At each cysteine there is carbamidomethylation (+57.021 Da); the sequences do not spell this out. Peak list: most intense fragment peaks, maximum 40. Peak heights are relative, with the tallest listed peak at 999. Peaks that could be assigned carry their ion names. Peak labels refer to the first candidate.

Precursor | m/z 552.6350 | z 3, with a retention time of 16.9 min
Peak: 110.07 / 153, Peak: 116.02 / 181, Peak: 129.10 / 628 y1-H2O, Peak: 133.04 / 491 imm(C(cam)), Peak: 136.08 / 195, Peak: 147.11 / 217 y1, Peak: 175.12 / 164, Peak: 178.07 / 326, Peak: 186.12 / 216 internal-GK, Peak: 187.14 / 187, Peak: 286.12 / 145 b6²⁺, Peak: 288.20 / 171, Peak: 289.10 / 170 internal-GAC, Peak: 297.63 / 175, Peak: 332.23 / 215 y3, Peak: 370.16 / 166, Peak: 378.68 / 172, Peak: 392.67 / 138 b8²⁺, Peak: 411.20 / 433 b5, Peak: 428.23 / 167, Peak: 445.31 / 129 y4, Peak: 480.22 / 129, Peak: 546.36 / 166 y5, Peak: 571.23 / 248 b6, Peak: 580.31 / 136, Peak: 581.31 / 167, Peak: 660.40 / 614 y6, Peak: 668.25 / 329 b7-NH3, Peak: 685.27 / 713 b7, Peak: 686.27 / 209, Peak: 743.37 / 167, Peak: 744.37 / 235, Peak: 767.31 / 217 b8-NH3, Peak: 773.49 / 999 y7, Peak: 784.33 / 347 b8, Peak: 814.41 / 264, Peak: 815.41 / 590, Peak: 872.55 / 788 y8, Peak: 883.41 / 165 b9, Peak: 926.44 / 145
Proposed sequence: KN(-nh3)GGACNVVINTLGKK [weak, 60%]; alternatively KNGGACN(-nh3)VVINTLGKK [very weak, 15%]
Precursor neutral mass: 1654.883 Da

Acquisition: For digestion, trypsin was used. Spectra were acquired on Orbitrap Exploris 480.